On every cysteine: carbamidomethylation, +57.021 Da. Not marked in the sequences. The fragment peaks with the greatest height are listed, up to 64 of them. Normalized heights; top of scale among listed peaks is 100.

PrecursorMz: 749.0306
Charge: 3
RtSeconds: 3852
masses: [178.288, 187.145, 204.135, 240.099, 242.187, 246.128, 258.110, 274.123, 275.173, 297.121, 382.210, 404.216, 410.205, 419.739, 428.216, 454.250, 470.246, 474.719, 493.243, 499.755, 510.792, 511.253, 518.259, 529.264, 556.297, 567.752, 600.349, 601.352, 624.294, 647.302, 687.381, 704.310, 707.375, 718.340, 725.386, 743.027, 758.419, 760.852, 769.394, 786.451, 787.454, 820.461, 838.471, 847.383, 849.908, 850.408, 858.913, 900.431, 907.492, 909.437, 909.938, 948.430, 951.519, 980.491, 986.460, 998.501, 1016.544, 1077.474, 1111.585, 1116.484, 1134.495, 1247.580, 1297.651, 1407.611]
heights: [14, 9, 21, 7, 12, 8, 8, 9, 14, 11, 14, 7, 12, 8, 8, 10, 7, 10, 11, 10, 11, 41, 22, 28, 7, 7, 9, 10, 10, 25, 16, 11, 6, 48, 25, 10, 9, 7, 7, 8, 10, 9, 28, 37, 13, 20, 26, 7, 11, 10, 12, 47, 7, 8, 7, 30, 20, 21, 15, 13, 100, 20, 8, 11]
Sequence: EQGLTPVLCIGETEAENEAGK (prob. 0.99)
Formula: C93H153N25O37S
Calculated mass: 2244.0580 Da
Precursor error: +5.3 ppm
Matched intensity: 78%
Bonds covered: 16 of 20
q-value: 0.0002
Protein match: Triosephosphate isomerase (tpiA, P0A860)
Order not fixed by the main ion series: E1-Q2, G3-L4, P6-V7, G20-K21
Peak labels: 204.135 (y2) | 240.099 (b2-H2O) | 246.128 (int(LC-CO)) | 258.110 (b2) | 274.123 (int(LC)) | 275.173 (y3) | 297.121 (b3-H2O) | 404.216 (y4) | 410.205 (b4-H2O) | 428.216 (b4) | 470.246 (int(PVLC)) | 474.719 (y9++) | 511.253 (b5-H2O) | 518.259 (y5) | 529.264 (b5) | 567.752 (y11++) | 624.294 (y12++) | 647.302 (y6) | 704.310 (y13++) | 707.375 (b7-H2O) | 718.340 (y7) | 725.386 (b7) | 743.027 (prec-H2O+++) | 760.852 (y14++) | 820.461 (b8-H2O) | 838.471 (b8) | 847.383 (y8) | 849.908 (y16-H2O++) | 850.408 (y16-H2O++ isotope) | 858.913 (y16++) | 900.431 (y17-H2O++) | 909.437 (y17++) | 909.938 (y17++ isotope) | 948.430 (y9) | 980.491 (b9-H2O) | 998.501 (b9) | 1077.474 (y10) | 1111.585 (b10) | 1116.484 (y11-H2O) | 1134.495 (y11) | 1247.580 (y12) | 1297.651 (b12) | 1407.611 (y13)

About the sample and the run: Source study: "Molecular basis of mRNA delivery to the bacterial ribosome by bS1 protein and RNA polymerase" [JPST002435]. Species of origin: Escherichia coli. For digestion, trypsin was used. The instrument in this experiment was Orbitrap Fusion Lumos; ions were fragmented by HCD.